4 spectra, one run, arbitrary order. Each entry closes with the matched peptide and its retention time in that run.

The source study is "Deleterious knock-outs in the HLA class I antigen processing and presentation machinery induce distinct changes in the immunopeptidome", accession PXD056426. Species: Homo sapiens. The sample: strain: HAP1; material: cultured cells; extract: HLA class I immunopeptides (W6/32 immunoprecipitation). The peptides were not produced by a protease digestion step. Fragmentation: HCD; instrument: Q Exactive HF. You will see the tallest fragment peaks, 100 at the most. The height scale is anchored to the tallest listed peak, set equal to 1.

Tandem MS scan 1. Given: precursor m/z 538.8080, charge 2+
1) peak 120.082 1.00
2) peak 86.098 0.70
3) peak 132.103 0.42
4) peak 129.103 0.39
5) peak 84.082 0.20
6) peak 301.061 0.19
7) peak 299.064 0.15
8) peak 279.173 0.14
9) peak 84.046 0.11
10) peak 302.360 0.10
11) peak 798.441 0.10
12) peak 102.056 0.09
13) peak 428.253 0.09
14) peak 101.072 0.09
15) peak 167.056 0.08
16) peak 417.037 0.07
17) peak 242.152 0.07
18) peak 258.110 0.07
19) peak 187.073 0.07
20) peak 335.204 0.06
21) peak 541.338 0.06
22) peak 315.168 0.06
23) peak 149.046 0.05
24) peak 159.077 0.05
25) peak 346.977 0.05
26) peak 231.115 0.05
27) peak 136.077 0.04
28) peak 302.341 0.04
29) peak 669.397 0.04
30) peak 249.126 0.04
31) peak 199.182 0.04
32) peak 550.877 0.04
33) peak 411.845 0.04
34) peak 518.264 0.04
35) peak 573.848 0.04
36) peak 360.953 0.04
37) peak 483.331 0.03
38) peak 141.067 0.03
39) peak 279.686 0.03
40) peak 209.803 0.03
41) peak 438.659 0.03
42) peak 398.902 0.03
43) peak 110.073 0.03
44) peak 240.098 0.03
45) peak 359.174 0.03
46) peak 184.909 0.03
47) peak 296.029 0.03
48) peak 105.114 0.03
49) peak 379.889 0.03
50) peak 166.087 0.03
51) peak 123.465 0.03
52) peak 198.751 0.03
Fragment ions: 132.103 is y1, 279.173 is y2, 187.073 is b2, 315.168 is b3, 428.253 is b4, 541.338 is b5, 669.397 is b6, 335.204 is b6 2+, 798.441 is b7, 518.264 is y4-H2O, 159.077 is a2, 240.098 is int QE-H2O, 242.152 is int IQ, 258.110 is int QE, 483.331 is int KIIQ, 84.046 is immonium E-H2O, 84.082 is immonium K-NH3, 86.098 is immonium L/I, 101.072 is immonium Q, 102.056 is immonium E, 120.082 is immonium F
Likeliest peptide: GEKIIQEFL - very strong
RT: 98.6 min

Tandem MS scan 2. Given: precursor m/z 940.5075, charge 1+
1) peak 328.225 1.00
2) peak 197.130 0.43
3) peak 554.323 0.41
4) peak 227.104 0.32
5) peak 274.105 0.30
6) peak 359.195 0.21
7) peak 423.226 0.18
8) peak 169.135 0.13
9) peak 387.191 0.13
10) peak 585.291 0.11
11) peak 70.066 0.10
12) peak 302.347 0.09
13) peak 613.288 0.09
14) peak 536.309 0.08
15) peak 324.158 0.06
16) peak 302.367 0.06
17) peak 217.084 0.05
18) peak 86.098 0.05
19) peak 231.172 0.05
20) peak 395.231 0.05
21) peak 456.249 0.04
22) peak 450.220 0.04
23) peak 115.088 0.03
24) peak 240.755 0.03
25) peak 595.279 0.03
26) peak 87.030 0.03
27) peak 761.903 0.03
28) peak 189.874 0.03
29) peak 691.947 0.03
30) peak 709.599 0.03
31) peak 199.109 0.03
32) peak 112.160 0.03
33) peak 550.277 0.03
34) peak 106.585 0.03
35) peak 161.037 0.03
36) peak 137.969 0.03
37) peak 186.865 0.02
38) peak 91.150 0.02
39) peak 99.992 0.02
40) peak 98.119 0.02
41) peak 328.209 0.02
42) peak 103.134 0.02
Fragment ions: 231.172 is y2, 328.225 is y3, 554.323 is y5, 217.084 is b2, 274.105 is b3, 387.191 is b4, 613.288 is b6, 536.309 is y5-H2O, 595.279 is b6-H2O, 359.195 is a4, 585.291 is a6, 169.135 is int PV-CO, 197.130 is int PV, 199.109 is int PE-CO, 227.104 is int PE, 324.158 is int PEP, 423.226 is int PEPV, 70.066 is immonium P, 86.098 is immonium L/I
Likeliest peptide: SEGLPEPVL - very strong
RT: 101.5 min

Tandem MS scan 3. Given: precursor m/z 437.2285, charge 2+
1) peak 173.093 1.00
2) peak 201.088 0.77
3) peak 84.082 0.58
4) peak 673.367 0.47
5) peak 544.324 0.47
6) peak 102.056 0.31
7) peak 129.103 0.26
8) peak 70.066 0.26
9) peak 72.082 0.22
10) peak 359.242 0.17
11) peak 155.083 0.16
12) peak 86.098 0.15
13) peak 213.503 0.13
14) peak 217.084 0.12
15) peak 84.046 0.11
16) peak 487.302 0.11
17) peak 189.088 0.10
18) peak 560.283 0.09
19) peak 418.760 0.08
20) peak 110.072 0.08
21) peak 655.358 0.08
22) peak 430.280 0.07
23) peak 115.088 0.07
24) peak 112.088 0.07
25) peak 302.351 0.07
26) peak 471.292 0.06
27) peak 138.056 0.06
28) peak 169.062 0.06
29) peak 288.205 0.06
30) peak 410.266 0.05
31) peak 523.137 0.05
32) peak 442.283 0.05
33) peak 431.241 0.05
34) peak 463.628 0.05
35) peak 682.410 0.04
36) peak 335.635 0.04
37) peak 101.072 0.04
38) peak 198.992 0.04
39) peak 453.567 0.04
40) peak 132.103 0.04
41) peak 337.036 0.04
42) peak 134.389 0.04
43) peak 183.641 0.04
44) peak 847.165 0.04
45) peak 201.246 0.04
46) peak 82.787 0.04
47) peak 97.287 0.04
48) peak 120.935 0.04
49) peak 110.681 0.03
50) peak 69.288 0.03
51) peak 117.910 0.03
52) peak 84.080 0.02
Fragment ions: 132.103 is y1, 288.205 is y2, 359.242 is y3, 430.280 is y4, 487.302 is y5, 544.324 is y6, 673.367 is y7, 201.088 is b2, 655.358 is y7-H2O, 173.093 is a2, 84.046 is immonium E-H2O, 86.098 is immonium L/I, 102.056 is immonium E, 112.088 is immonium R-NH3
Likeliest peptide: AEEGGAARL - very strong
RT: 33.8 min

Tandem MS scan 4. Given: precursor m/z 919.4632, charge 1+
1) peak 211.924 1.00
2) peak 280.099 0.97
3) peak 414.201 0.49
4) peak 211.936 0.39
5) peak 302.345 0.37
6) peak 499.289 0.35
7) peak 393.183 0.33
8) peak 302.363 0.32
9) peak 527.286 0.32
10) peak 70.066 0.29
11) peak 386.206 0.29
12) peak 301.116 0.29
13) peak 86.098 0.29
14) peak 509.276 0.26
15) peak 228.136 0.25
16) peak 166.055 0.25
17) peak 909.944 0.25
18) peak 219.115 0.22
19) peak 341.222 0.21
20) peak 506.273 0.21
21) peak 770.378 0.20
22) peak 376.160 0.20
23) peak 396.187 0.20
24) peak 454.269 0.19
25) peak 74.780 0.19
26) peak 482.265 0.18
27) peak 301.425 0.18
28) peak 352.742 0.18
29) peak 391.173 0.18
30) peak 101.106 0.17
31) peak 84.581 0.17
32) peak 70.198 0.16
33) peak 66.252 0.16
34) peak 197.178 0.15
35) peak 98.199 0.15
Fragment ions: 166.055 is y1, 280.099 is y2, 393.183 is y3, 506.273 is y4, 301.116 is b4, 414.201 is b5, 527.286 is b6, 396.187 is b5-H2O, 509.276 is b6-H2O, 386.206 is a5, 499.289 is a6, 228.136 is int GGI, 341.222 is int IIN, 86.098 is immonium L/I
Likeliest peptide: GEGGIIINM(ox) - very strong
RT: 72.7 min